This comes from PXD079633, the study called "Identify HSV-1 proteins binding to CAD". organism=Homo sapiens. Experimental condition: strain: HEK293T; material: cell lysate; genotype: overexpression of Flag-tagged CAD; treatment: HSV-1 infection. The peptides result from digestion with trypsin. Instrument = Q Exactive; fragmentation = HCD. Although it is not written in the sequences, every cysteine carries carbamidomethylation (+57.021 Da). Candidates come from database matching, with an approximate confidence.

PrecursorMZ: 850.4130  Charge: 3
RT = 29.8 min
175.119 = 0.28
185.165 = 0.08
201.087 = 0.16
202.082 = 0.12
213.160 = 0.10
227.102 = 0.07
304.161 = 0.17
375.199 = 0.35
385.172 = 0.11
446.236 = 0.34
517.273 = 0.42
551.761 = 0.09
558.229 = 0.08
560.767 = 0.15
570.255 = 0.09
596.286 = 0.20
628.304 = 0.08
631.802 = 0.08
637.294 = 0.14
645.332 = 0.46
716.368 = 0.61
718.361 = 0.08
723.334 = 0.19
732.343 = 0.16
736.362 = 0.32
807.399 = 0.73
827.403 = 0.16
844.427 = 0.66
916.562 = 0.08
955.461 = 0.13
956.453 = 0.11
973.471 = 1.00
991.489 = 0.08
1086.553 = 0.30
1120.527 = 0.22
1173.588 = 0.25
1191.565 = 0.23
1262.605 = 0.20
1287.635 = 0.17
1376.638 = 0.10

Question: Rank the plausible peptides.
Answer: AEIGEHVAPSEAANSLEQAQAAAER
Certainty: 0.99
Other possibilities: -

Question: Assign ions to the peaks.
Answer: 175.12 is y1, 201.09 is b2, 202.08 is int(NS), 304.16 is y2, 375.20 is y3, 385.17 is int(APSE), 446.24 is y4, 517.27 is y5, 551.76 is b11-H2O²⁺, 560.77 is b11²⁺, 570.26 is int(PSEAAN), 596.29 is b12²⁺, 628.30 is y6-NH3, 631.80 is b13²⁺, 637.29 is b6, 645.33 is y6, 716.37 is y7, 723.33 is b15-H2O²⁺, 732.34 is b15²⁺, 736.36 is b7, 807.40 is b8, 827.40 is y8-NH3, 844.43 is y8, 955.46 is y9-H2O, 973.47 is y9, 991.49 is b10, 1086.55 is y10, 1120.53 is b11, 1173.59 is y11, 1191.57 is b12, 1262.61 is b13, 1287.64 is y12, 1376.64 is b14

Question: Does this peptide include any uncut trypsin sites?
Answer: None.